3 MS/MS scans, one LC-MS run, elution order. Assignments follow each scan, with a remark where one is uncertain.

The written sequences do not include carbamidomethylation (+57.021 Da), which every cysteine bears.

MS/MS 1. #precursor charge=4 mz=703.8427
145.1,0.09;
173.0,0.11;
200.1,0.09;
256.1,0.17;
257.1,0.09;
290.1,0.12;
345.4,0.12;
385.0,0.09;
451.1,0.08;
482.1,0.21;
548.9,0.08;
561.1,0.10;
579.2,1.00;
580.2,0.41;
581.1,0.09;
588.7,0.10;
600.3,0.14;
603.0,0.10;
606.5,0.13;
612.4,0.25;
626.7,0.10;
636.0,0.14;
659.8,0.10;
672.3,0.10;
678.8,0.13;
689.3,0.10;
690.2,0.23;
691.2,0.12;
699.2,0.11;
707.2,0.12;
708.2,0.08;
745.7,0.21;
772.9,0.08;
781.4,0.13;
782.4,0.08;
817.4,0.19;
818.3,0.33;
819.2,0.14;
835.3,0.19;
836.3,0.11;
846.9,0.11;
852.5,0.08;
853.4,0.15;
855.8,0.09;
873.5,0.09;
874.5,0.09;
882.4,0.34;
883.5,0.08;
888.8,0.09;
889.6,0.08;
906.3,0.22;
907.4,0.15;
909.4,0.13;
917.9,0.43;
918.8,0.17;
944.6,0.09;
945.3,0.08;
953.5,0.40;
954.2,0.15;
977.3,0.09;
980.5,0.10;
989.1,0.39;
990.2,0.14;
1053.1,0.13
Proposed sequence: no confident match

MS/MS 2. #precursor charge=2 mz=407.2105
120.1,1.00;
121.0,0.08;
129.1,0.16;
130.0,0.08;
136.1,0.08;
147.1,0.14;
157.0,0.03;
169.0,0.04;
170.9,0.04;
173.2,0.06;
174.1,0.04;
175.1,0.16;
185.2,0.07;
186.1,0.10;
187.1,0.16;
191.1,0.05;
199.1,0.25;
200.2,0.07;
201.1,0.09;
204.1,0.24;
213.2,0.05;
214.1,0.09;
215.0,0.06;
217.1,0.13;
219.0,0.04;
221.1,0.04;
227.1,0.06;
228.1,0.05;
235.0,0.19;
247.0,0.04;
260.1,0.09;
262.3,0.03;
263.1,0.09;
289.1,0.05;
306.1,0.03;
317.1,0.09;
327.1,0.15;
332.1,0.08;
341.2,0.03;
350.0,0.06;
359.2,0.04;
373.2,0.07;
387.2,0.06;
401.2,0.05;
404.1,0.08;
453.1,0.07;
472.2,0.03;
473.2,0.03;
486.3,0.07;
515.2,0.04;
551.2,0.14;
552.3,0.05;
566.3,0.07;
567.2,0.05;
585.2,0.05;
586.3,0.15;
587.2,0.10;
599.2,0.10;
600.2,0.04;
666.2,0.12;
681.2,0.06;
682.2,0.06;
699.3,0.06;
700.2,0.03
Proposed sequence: FDFSIGK [95%]
Molecular formula: C39H56N8O11
Source protein: Brahma associated protein 155 kDa (mor, Q9VF03)
Organism: Drosophila melanogaster
Labelled peaks:
129.1: y_1-H2O
147.1: y_1
186.1: y_2-H2O
187.1: y_2-NH3
204.1: y_2
235.0: a_2
263.1: b_2
317.1: y_3
387.2: y_4-NH3
404.1: y_4
551.2: y_5
552.3: y_5 M+1
666.2: y_6

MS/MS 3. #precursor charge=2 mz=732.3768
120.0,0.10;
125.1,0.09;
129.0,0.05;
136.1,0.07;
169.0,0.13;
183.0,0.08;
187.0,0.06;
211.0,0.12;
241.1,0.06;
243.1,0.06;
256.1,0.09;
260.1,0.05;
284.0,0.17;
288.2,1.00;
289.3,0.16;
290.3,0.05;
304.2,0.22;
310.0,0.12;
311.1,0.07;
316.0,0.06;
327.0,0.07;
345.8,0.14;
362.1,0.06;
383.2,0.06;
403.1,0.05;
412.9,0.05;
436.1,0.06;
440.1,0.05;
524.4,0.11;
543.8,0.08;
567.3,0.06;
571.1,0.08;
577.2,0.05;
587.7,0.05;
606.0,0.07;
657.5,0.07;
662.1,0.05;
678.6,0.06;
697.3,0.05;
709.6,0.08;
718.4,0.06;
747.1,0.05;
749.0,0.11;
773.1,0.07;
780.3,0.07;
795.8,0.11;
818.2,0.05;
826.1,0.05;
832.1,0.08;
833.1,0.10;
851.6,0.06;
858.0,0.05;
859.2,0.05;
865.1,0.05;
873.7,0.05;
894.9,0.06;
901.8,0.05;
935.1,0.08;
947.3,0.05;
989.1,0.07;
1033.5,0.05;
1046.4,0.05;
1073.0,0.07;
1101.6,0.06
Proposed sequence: unknown

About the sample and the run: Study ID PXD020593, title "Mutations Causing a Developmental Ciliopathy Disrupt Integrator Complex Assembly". Species listed for the study: Drosophila melanogaster and Homo sapiens. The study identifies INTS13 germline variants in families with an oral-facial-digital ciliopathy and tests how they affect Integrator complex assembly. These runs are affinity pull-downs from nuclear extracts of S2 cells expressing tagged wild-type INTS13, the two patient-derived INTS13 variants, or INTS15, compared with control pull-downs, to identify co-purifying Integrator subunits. The sample: strain: S2. Peptides were produced with trypsin as the protease. The peptides were measured on Orbitrap Fusion. The fragment scans are low resolution (about ±0.5 m/z).